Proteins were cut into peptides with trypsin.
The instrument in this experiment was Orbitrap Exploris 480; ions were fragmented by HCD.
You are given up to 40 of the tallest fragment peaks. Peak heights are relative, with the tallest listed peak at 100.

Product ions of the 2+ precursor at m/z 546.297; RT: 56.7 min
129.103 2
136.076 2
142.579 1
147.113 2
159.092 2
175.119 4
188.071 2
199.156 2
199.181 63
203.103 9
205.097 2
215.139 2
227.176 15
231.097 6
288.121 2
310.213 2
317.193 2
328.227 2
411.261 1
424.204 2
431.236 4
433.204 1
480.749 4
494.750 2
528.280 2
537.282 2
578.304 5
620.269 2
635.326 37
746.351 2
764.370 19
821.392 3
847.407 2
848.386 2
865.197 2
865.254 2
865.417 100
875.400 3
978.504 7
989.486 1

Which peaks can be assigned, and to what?
175.119 (y1), 317.193 (y3), 431.236 (y4), 578.304 (y5), 635.326 (y6), 764.370 (y7), 865.417 (y8), 978.504 (y9), 227.176 (b2), 328.227 (b3), 847.407 (y8-H2O), 848.386 (y8-NH3), 424.204 (y8-H2O++), 480.749 (y9-H2O++), 310.213 (b3-H2O), 199.181 (a2), 203.103 (int(TE-CO)), 205.097 (int(GF)), 215.139 (int(IT)), 231.097 (int(TE)), 288.121 (int(TEG))

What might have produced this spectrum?
#1 LITEGFNAAR [99%]

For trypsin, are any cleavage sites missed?
None were missed.

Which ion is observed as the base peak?
m/z 865.417 is identified as y8, representing the last 8 residues (TEGFNAAR), charge 1+.

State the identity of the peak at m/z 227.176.
m/z 227.176 is identified as b2, representing the first 2 residues (LI), charge 1+.

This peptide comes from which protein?
T-complex protein 1 subunit zeta (RvY_12547-1, A0A1D1VJV3, Ramazzottius varieornatus), residues 118 to 127.